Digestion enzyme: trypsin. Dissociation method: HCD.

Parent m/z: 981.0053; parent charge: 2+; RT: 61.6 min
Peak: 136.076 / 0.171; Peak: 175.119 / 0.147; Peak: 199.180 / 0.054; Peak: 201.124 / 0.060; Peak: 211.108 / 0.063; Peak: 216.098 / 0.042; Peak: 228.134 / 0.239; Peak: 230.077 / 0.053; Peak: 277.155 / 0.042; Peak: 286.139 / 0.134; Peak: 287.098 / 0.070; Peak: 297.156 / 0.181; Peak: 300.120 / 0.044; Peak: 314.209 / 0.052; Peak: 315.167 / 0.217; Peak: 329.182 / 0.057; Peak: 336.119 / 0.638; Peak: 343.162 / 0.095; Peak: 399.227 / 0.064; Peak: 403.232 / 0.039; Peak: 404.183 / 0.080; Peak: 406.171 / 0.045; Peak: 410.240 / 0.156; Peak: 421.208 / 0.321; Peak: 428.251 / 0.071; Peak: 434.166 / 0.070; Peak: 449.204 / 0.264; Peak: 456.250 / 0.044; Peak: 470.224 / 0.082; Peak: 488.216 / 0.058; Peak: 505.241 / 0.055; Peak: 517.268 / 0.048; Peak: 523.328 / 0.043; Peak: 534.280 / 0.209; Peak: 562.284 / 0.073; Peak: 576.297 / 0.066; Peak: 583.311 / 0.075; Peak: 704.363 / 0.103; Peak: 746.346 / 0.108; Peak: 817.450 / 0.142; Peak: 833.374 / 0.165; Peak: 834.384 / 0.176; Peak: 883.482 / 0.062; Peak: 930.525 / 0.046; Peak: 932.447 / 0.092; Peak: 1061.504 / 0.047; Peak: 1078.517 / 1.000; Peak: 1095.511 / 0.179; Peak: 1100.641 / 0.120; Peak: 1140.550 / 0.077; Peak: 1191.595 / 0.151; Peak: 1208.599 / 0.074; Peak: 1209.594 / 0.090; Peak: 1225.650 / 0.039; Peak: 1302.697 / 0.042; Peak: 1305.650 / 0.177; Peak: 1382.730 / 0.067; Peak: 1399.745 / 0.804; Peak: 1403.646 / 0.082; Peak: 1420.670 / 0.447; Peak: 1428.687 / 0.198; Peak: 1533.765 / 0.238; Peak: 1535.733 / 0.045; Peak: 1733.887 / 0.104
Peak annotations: y1 (175.12) | y3 (403.23) | y7 (834.38) | y9 (1078.52) | y10 (1191.60) | y11 (1305.65) | y12 (1420.67) | y13 (1533.77) | y15 (1733.89) | b2 (228.13) | b3 (315.17) | b4 (428.25) | b8 (883.48) | y9-NH3 (1061.50) | y12-NH3 (1403.65) | b2-NH3 (211.11) | b3-H2O (297.16) | b4-H2O (410.24) | b5-H2O (523.33) | int(SLL) (314.21) | int(QSL) (329.18) | int(LN(+0.98)N) (343.16)
Matches: {"VQSLLN(+0.98)NIPFSSQEIDR": "98%"}
PTMs: deamidation on N6; Chemical formula: C85H137N23O30; Bond coverage: 10 of 16; Residues whose order the peaks leave open: V1-Q2, P9-F10, S11-E14, I15-D16